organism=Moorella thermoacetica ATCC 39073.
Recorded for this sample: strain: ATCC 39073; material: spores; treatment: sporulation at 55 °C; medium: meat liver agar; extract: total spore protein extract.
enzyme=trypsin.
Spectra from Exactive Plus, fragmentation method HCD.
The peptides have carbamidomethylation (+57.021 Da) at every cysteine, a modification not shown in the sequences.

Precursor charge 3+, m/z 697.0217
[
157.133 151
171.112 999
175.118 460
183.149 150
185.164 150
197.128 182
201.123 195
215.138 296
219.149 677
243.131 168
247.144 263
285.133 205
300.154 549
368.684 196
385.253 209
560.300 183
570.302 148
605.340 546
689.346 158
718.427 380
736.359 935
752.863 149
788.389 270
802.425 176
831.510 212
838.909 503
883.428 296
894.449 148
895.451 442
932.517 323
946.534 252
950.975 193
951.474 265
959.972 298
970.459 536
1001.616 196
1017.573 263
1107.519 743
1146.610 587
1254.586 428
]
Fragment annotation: 171.112 [b2], 175.118 [y1], 197.128 [internal LT-H2O], 215.138 [internal LT], 243.131 [internal LE], 285.133 [internal HF], 300.154 [b3], 368.684 [y6++], 560.300 [b10++], 736.359 [y6], 752.863 [y12++], 788.389 [y13++], 838.909 [y14++], 883.428 [y7], 895.451 [y15++], 950.975 [y16-H2O++], 951.474 [y16-H2O++ M+1], 959.972 [y16++], 970.459 [y8], 1107.519 [y9], 1254.586 [y10]
Matches:
1) GLELTALHFHSFPFTSER, probability 99%
Formula: C97H141N25O27 | Calculated mass: 2088.0429 Da | Precursor mass error: +0.2 ppm | Cleavages seen: 11 of 17 | Precursor neutral mass: 2088.043 Da